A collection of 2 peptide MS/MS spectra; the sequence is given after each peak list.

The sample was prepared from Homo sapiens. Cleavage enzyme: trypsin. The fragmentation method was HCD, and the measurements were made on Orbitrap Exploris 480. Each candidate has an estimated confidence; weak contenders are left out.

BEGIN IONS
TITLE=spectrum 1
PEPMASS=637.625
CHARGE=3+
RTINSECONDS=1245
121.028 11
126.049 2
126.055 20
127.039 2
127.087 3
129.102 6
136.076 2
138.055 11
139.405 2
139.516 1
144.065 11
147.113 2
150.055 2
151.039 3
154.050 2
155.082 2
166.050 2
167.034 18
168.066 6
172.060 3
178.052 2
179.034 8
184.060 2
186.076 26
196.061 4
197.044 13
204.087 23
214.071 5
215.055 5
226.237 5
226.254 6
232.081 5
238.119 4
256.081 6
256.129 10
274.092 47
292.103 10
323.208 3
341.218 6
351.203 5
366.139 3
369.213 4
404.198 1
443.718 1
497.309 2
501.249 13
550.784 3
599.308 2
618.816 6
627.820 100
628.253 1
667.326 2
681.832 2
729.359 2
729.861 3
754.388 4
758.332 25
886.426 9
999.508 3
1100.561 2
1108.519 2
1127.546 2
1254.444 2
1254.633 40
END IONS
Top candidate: GPT(O-HexNAc1Hex1NeuAc1)IKPC(cam)PPC(cam)K
Assignment confidence: strong
Backbone bonds with an ion: 8 of 10
Assigned peaks: 147.11 is y1, 404.20 is y3, 501.25 is y4, 758.33 is y6, 886.43 is y7, 443.72 is y7++, 999.51 is y8, 1100.56 is y9, 550.78 is y9++, 599.31 is y10++, 155.08 is b2, 256.13 is b3, 369.21 is b4, 497.31 is b5, 754.39 is b7, 1108.52 is b10, 129.10 is y1-H2O, 238.12 is b3-H2O, 351.20 is b4-H2O, 127.09 is a2, 341.22 is a4, 138.06 is HexNAc fragment oxonium, 144.07 is HexNAc fragment oxonium, 168.07 is HexNAc-2H2O oxonium, 186.08 is HexNAc-H2O oxonium, 204.09 is HexNAc oxonium, 274.09 is NeuAc-H2O oxonium, 292.10 is NeuAc oxonium, 366.14 is HexHexNAc oxonium, 627.82 is Y0++, 729.36 is Y1++, 1254.63 is Y0, 729.86 is Y1++ iso1

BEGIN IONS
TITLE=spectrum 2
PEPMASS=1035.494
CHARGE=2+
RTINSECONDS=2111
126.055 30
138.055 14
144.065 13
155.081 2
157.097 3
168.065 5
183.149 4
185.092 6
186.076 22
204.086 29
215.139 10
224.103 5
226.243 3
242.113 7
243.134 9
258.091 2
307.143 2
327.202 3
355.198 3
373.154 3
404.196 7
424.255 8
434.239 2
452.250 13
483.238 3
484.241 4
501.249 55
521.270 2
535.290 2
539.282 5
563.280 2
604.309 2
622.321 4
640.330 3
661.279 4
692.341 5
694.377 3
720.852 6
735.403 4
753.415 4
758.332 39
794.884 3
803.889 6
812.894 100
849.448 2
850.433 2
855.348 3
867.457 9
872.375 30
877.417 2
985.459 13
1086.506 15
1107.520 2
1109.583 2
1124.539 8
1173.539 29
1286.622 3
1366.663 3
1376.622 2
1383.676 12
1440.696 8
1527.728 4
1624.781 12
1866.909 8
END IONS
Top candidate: LEPSGPISTINPC(cam)PPC(cam)K, carrying O-linked sugar of composition HexNAc1 (+203.079 Da) at an undetermined site
Assignment confidence: strong
Assigned peaks: 307.14 is y2, 404.20 is y3, 501.25 is y4, 661.28 is y5, 758.33 is y6, 872.38 is y7, 985.46 is y8, 1086.51 is y9, 1173.54 is y10, 1286.62 is y11, 1383.68 is y12, 692.34 is y12++, 1440.70 is y13, 720.85 is y13++, 1527.73 is y14, 1624.78 is y15, 812.89 is y15++, 877.42 is y16++, 243.13 is b2, 484.24 is b5, 694.38 is b7, 1109.58 is b11, 1366.66 is b13, 483.24 is y4-H2O, 855.35 is y7-NH3, 803.89 is y15-H2O++, 563.28 is b6-H2O, 215.14 is a2, 138.06 is HexNAc fragment oxonium, 144.07 is HexNAc fragment oxonium, 168.07 is HexNAc-2H2O oxonium, 186.08 is HexNAc-H2O oxonium, 204.09 is HexNAc oxonium, 1866.91 is Y0, 155.08 is GP internal, 157.10 is PS-CO internal, 185.09 is PS internal, 224.10 is PSG-H2O internal, 242.11 is PSG internal, 258.09 is PC(cam) internal, 355.20 is SGPI internal, 452.25 is PSGPI internal, 539.28 is PSGPIS internal